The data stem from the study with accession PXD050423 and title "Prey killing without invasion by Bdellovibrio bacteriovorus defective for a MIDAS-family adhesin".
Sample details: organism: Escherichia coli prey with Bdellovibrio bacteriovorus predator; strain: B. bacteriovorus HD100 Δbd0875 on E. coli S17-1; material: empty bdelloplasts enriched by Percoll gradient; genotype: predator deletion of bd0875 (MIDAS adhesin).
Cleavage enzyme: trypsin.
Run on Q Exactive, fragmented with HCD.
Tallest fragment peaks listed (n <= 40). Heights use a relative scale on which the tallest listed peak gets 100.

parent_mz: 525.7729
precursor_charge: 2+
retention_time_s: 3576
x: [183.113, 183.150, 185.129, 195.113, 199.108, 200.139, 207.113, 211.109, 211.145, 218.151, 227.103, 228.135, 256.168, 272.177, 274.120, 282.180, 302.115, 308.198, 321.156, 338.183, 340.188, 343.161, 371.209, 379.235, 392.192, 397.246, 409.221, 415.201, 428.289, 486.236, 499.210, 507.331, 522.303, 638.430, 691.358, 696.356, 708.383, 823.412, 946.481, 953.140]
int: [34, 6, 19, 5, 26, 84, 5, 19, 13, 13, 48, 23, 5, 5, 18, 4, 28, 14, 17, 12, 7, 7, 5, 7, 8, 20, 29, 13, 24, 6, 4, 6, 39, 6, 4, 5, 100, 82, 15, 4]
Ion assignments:
  338.183 y2 +YR
  409.221 y3 +A
  522.303 y4 +L
  708.383 y5 +W
  823.412 y6 +D
  228.135 b2 +NL
  343.161 b3 +D
  321.156 y2-NH3
  392.192 y3-NH3
  691.358 y5-NH3
  211.109 b2-NH3
  200.139 a2
  185.129 internal LA
  274.120 internal DW-CO
  302.115 internal DW
  371.209 internal WLA
  415.201 internal LDW
  486.236 internal DWLA
Top candidate: NLDWLAYR
P(correct): 0.99
Share of listed intensity explained: 65%
Cleavages seen: 5 of 7
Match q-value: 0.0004
Residues whose order the peaks leave open: N1-L2, Y7-R8